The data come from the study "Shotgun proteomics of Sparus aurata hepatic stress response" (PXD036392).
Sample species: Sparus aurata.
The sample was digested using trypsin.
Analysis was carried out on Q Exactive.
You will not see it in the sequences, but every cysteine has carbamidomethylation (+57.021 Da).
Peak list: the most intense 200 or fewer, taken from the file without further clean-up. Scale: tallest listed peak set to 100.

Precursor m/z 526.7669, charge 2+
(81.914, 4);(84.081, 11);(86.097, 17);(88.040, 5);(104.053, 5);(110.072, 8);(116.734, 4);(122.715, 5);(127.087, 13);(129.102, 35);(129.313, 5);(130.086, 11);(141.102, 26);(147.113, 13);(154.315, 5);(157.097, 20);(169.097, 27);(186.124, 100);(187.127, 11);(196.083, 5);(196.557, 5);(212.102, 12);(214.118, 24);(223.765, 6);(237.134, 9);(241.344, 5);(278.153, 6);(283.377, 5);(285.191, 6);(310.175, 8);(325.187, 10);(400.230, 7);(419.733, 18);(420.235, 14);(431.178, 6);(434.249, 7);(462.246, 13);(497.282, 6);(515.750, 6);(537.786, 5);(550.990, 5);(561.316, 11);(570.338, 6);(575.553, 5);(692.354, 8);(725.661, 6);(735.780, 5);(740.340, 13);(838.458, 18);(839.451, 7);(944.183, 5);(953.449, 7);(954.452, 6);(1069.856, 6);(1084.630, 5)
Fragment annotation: 147.11 is y1 +K; 310.18 is y2 +Y; 740.34 is y6; 953.45 is y9 +GGV; 157.10 is b2 +VG; 214.12 is b3 +G; 130.09 is y1-NH3; 129.10 is a2; 186.12 is a3; 431.18 is internal VDDT; 84.08 is immonium K-NH3; 88.04 is immonium D; 187.13 is a3 iso1; 954.45 is y9 iso1
Potential peptides:
- VGGVDDTVYK (0.99)
Molecular formula: C46H73N11O17 | Monoisotopic mass: 1051.5186 Da | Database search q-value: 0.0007 | Protein match: US22 family protein (LOC115579149, A0A671UJX4) | Measured neutral mass: 1051.519 Da | Order not shown by the fragments: D5-V8